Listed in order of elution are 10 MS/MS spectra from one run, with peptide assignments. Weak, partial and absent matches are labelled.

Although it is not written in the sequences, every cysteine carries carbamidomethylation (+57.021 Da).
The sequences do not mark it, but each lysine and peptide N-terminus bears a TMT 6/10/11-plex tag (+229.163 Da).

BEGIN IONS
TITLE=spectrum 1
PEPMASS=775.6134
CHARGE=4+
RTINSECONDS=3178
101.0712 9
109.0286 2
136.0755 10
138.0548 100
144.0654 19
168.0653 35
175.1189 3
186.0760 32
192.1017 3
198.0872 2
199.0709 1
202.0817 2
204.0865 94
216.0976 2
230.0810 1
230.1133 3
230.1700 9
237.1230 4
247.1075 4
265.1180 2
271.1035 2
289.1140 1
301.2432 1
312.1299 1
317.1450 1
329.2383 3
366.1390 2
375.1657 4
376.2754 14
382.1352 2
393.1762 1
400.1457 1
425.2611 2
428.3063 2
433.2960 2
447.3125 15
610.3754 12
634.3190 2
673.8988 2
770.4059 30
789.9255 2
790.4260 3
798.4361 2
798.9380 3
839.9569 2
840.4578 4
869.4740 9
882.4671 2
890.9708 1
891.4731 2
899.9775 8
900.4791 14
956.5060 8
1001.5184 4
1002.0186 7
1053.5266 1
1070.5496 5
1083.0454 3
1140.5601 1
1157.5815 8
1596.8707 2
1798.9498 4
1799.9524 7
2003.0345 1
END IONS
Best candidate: VVN(HexNAc5Hex3)STTGPGEHLR with an M+2 precursor - good, 90%
Elemental formula: C123[13C]4H210N25[15N]O62
Calculated monoisotopic mass: 3096.4183 Da
Protein match: Thrombospondin-1 (Thbs1, P35441)
Protein's organism: Mus musculus
Observed mass: 3098.424 Da (M+2 peak)
Assignments:
- 138.0548: HexNAc fragment oxonium
- 144.0654: HexNAc fragment oxonium
- 168.0653: HexNAc-2H2O oxonium
- 175.1189: y1
- 186.0760: HexNAc-H2O oxonium
- 202.0817: NS internal
- 204.0865: HexNAc oxonium
- 230.1700: intact tag
- 301.2432: a1
- 329.2383: b1
- 366.1390: HexHexNAc oxonium
- 425.2611: y3
- 428.3063: b2
- 634.3190: y12 2+
- 798.4361: Y0 2+
- 798.9380: Y0 2+ M+1
- 899.9775: Y1 2+
- 900.4791: Y1 2+ M+1
- 1001.5184: Y2 2+
- 1002.0186: Y2 2+ M+1
- 1798.9498: Y1
- 1799.9524: Y1 M+1

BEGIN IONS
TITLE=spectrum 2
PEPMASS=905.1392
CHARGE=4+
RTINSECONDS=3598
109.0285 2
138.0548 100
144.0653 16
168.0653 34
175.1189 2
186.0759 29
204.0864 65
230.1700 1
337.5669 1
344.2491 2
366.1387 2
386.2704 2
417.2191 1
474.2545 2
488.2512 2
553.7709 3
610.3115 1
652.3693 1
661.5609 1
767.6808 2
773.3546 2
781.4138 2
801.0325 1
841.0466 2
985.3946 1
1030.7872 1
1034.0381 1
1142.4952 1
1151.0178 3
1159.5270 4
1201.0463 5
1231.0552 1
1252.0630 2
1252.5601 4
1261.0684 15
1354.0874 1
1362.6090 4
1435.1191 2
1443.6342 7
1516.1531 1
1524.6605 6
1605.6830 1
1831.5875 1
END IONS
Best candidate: RHEEGHMLN(HexNAc4Hex3)CTCFGQGR with an M+1 precursor - good, 90%
Elemental formula: C141[13C]4H231N36[15N]O64S3
Calculated monoisotopic mass: 3615.5225 Da
Protein match: Fibronectin (Fn1, P11276)
Protein's organism: Mus musculus
Observed mass: 3616.528 Da (M+1 peak)
Assignments:
- 138.0548: HexNAc fragment oxonium
- 144.0653: HexNAc fragment oxonium
- 168.0653: HexNAc-2H2O oxonium
- 175.1189: y1
- 186.0759: HexNAc-H2O oxonium
- 204.0864: HexNAc oxonium
- 230.1700: intact tag
- 366.1387: HexHexNAc oxonium
- 386.2704: b1
- 417.2191: y4
- 488.2512: b6 2+
- 553.7709: b7 2+
- 610.3115: b8 2+
- 652.3693: b3
- 773.3546: Y0 3+
- 781.4138: b4
- 841.0466: Y1 3+
- 985.3946: y8
- 1159.5270: Y0 2+
- 1261.0684: Y1 2+
- 1362.6090: Y2 2+
- 1443.6342: Y3 2+
- 1524.6605: Y4 2+
- 1605.6830: Y5 2+

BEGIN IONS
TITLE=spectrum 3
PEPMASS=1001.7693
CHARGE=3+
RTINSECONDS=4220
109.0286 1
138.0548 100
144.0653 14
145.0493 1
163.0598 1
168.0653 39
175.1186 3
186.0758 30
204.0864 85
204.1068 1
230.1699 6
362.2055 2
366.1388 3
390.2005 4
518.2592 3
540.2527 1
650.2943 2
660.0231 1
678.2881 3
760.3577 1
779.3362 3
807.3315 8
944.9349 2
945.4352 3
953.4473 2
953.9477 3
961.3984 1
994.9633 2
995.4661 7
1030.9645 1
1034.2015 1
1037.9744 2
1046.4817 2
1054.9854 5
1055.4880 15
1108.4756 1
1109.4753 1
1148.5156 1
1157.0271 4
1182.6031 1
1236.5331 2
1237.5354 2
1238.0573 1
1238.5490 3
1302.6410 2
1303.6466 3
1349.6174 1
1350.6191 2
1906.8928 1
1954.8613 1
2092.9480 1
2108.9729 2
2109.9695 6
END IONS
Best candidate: CQCEPGFQLGPNN(HexNAc3Hex3)R with an M+2 precursor - good, 90%
Elemental formula: C118[13C]4H194N27[15N]O55S2
Calculated monoisotopic mass: 3000.2790 Da
Protein match: EGF-containing fibulin-like extracellular matrix protein 2 (Efemp2, Q9WVJ9)
Protein's organism: Mus musculus
Observed mass: 3002.286 Da (M+2 peak)
Assignments:
- 138.0548: HexNAc fragment oxonium
- 144.0653: HexNAc fragment oxonium
- 168.0653: HexNAc-2H2O oxonium
- 175.1186: y1
- 186.0758: HexNAc-H2O oxonium
- 204.0864: HexNAc oxonium
- 230.1699: intact tag
- 362.2055: a1
- 366.1388: HexHexNAc oxonium
- 390.2005: b1
- 518.2592: b2
- 540.2527: y5-NH3
- 650.2943: a3
- 678.2881: b3
- 779.3362: a4
- 807.3315: b4
- 953.4473: Y0 2+
- 953.9477: Y0 2+ M+1
- 961.3984: b6
- 1054.9854: Y1 2+
- 1055.4880: Y1 2+ M+1
- 1108.4756: b7
- 1109.4753: b7 M+1
- 1236.5331: b8
- 1237.5354: b8 M+1
- 1238.5490: b8 M+2
- 1349.6174: b9
- 1350.6191: b9 M+1
- 2108.9729: Y1
- 2109.9695: Y1 M+1

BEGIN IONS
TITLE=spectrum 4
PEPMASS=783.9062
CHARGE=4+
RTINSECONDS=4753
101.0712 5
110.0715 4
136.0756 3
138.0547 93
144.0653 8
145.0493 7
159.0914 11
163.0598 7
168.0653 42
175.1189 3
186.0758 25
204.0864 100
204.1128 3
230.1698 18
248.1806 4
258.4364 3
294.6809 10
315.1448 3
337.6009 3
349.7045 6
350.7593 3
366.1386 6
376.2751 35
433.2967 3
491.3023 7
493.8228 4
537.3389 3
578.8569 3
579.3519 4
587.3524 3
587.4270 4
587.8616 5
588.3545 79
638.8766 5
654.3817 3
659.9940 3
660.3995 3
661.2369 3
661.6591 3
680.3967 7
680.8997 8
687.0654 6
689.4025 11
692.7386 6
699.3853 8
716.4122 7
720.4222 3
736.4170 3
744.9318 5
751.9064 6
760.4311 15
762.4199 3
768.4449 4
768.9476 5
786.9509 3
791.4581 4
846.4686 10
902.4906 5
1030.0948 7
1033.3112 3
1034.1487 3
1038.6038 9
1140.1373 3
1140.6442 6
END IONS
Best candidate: KITAN(HexNAc2Hex4)STWQPDK with an M+2 precursor - good, 90%
Elemental formula: C125[13C]12H223N22[15N]3O56
Calculated monoisotopic mass: 3129.5684 Da
Protein match: Complement C1s-1 subcomponent (C1s1, E9Q6C2)
Protein's organism: Mus musculus
Observed mass: 3131.596 Da (M+2 peak)
Assignments:
- 101.0712: immonium Q
- 138.0547: HexNAc fragment oxonium
- 144.0653: HexNAc fragment oxonium
- 159.0914: immonium W
- 168.0653: HexNAc-2H2O oxonium
- 186.0758: HexNAc-H2O oxonium
- 204.0864: HexNAc oxonium
- 230.1698: intact tag
- 294.6809: y3 2+
- 315.1448: WQ internal
- 349.7045: y4-H2O 2+
- 350.7593: b2 2+
- 366.1386: HexHexNAc oxonium
- 376.2751: y1
- 491.3023: y2
- 493.8228: b5 2+
- 537.3389: b6 2+
- 578.8569: b7-H2O 2+
- 579.3519: b7-NH3 2+
- 587.4270: b1
- 587.8616: b7 2+
- 588.3545: y3
- 680.8997: b8 2+
- 692.7386: Y0 3+
- 699.3853: y4-NH3
- 716.4122: y4
- 736.4170: b9-NH3 2+
- 744.9318: b9 2+
- 760.4311: Y1 3+
- 902.4906: y5
- 1038.6038: Y0 2+
- 1140.1373: Y1 2+
- 1140.6442: Y1 2+ M+1

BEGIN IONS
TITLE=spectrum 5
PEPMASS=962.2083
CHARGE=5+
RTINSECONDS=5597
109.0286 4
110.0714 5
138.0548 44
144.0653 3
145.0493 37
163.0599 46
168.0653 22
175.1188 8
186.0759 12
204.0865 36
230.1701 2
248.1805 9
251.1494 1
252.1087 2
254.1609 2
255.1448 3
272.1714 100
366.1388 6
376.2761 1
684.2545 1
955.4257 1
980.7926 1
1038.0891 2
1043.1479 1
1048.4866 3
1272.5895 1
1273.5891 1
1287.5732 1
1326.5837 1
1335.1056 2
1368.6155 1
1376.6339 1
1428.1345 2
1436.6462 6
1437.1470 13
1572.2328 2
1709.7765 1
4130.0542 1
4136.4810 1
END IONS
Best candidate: not identified
Observed mass: 4806.005 Da

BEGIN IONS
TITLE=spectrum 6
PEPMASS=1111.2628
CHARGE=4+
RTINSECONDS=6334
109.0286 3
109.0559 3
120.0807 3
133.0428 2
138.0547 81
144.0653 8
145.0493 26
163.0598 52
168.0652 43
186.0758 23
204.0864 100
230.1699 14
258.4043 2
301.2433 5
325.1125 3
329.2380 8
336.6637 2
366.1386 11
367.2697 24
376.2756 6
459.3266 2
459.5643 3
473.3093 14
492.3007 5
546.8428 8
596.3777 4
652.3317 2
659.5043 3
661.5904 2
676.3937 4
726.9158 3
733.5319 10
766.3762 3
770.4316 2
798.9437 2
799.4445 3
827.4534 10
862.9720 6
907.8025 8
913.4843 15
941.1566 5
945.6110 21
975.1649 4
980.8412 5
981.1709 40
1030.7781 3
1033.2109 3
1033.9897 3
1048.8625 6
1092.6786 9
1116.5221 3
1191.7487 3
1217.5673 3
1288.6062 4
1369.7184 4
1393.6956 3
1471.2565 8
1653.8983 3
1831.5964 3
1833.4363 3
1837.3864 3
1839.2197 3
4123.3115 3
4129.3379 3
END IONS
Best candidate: VYCN(HexNAc2Hex8)FTAGGSTCVFPDKK with an M+1 precursor - good, 90%
Elemental formula: C178[13C]12H301N28[15N]3O84S2
Calculated monoisotopic mass: 4439.9990 Da
Protein match: Collagen alpha-1(V) chain (Col5a1, O88207)
Protein's organism: Mus musculus
Observed mass: 4441.022 Da (M+1 peak)
Assignments:
- 120.0807: immonium F
- 133.0428: immonium C(cam)
- 138.0547: HexNAc fragment oxonium
- 144.0653: HexNAc fragment oxonium
- 168.0652: HexNAc-2H2O oxonium
- 186.0758: HexNAc-H2O oxonium
- 204.0864: HexNAc oxonium
- 230.1699: intact tag
- 301.2433: a1
- 329.2380: b1
- 366.1386: HexHexNAc oxonium
- 367.2697: y2 2+
- 376.2756: y1
- 473.3093: y4 2+
- 492.3007: b2
- 546.8428: y5 2+
- 596.3777: y6 2+
- 652.3317: b3
- 676.3937: y7 2+
- 726.9158: y8 2+
- 733.5319: y2
- 766.3762: b4
- 770.4316: y9 2+
- 798.9437: y10 2+
- 799.4445: y10 2+ M+1
- 827.4534: y11 2+
- 862.9720: y12 2+
- 945.6110: y4
- 981.1709: Y1 3+
- 1048.8625: Y2 3+
- 1092.6786: y5
- 1191.7487: y6
- 1369.7184: Y0 2+
- 1471.2565: Y1 2+
- 1653.8983: y11

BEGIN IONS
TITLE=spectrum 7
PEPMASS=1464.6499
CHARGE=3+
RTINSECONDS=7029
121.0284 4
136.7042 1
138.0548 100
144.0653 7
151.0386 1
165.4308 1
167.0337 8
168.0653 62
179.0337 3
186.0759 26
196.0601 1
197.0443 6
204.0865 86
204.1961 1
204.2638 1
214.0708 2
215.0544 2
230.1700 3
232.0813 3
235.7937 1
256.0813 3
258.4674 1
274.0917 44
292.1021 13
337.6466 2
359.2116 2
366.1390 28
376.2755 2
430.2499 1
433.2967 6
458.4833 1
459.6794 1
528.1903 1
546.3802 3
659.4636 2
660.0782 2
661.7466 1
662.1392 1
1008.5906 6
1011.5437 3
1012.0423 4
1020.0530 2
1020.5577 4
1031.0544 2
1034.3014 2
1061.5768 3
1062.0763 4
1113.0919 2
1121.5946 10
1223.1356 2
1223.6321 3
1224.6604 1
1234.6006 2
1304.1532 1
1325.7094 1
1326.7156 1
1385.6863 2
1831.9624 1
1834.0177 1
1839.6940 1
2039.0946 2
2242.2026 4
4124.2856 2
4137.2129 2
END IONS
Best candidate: EAGNITTDGYEILGK plus an N-glycan near 2353 Da; its composition is open - good, 90%
Observed mass: 4390.928 Da
Assignments:
- 138.0548: HexNAc fragment oxonium
- 144.0653: HexNAc fragment oxonium
- 168.0653: HexNAc-2H2O oxonium
- 186.0759: HexNAc-H2O oxonium
- 204.0865: HexNAc oxonium
- 230.1700: intact tag
- 359.2116: b1
- 366.1390: HexHexNAc oxonium
- 376.2755: y1
- 430.2499: b2
- 433.2967: y2
- 528.1903: Hex2HexNAc oxonium
- 546.3802: y3
- 659.4636: y4
- 1008.5906: y7
- 1020.0530: Y0 2+
- 1020.5577: Y0 2+ M+1
- 1121.5946: Y1 2+
- 1223.1356: Y2 2+
- 1223.6321: Y2 2+ M+1
- 1224.6604: y9
- 1304.1532: Y3 2+
- 1325.7094: y10
- 1326.7156: y10 M+1
- 2039.0946: Y0

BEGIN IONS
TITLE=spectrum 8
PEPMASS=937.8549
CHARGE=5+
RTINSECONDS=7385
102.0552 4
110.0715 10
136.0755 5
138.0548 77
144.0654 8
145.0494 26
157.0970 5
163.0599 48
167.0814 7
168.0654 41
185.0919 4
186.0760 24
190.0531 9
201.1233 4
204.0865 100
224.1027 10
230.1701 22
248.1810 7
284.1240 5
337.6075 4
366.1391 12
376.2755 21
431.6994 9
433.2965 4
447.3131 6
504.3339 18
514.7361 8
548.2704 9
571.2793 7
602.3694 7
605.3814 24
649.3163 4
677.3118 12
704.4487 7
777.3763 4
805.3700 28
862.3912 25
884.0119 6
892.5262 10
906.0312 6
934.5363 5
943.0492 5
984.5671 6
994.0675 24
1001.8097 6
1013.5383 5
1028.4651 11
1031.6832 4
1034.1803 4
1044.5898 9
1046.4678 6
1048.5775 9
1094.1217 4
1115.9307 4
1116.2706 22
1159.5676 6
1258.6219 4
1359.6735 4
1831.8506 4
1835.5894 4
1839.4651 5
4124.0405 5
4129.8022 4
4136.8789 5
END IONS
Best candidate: no confident match
Observed mass: 4684.238 Da

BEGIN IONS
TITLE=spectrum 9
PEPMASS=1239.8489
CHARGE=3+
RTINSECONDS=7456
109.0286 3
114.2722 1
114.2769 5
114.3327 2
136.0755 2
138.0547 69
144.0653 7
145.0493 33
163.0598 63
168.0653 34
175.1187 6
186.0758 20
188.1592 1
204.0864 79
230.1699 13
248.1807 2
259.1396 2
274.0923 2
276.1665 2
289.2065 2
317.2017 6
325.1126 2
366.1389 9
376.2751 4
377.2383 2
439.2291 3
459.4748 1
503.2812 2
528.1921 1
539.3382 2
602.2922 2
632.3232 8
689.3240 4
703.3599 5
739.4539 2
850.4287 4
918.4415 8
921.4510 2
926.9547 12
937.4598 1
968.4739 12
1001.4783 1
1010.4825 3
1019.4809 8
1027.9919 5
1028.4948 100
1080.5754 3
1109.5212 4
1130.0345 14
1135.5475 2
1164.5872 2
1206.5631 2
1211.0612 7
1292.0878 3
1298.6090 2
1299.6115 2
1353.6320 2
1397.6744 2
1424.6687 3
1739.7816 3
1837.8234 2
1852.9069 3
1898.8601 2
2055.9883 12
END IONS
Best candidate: SWEAFSN(HexNAc2Hex9)LSYYTR - good, 90%
Elemental formula: C153[13C]4H238N21[15N]O80
Calculated monoisotopic mass: 3716.5336 Da
Protein match: Prostaglandin G/H synthase 2 (Ptgs2, Q05769)
Protein's organism: Mus musculus
Observed mass: 3716.525 Da
Assignments:
- 136.0755: immonium Y
- 138.0547: HexNAc fragment oxonium
- 144.0653: HexNAc fragment oxonium
- 168.0653: HexNAc-2H2O oxonium
- 175.1187: y1
- 186.0758: HexNAc-H2O oxonium
- 204.0864: HexNAc oxonium
- 230.1699: intact tag
- 259.1396: y2-NH3
- 276.1665: y2
- 289.2065: a1
- 317.2017: b1
- 366.1389: HexHexNAc oxonium
- 439.2291: y3
- 503.2812: b2
- 528.1921: Hex2HexNAc oxonium
- 602.2922: y4
- 632.3232: b3
- 689.3240: y5
- 703.3599: b4
- 850.4287: b5
- 926.9547: Y0 2+
- 937.4598: b6
- 1028.4948: Y1 2+
- 1130.0345: Y2 2+
- 1164.5872: b8
- 1211.0612: Y3 2+
- 1292.0878: Y4 2+
- 1852.9069: Y0
- 2055.9883: Y1

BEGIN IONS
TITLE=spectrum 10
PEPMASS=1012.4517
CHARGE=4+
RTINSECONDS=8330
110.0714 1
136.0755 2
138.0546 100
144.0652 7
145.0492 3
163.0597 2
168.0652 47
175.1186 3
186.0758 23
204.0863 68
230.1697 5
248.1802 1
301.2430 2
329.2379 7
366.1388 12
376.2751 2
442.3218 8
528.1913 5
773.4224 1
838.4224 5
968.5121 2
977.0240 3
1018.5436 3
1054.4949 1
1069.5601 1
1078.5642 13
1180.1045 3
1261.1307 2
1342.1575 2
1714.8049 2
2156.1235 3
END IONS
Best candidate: VLPFNVTDYCQLVR plus an N-glycan near 2093 Da; its composition is open, taking the precursor as the M+1 isotope peak - good, 90%
Observed mass: 4045.778 Da
Assignments:
- 136.0755: immonium Y
- 138.0546: HexNAc fragment oxonium
- 144.0652: HexNAc fragment oxonium
- 168.0652: HexNAc-2H2O oxonium
- 175.1186: y1
- 186.0758: HexNAc-H2O oxonium
- 204.0863: HexNAc oxonium
- 230.1697: intact tag
- 301.2430: a1
- 329.2379: b1
- 366.1388: HexHexNAc oxonium
- 442.3218: b2
- 528.1913: Hex2HexNAc oxonium
- 838.4224: y6
- 977.0240: Y0 2+
- 1054.4949: y8
- 1078.5642: Y1 2+
- 1180.1045: Y2 2+
- 1261.1307: Y3 2+
- 1342.1575: Y4 2+
- 2156.1235: Y1

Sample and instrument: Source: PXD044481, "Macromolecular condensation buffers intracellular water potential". Sample source (organism): Mus musculus. The sample: material: primary lung fibroblasts; tmt channels: control, hypoosmotic, hyperosmotic, low temperature, high temperature (duplicates) mixed in one run. enzyme=trypsin. Peptides were fragmented with HCD and the spectra were recorded on Q Exactive.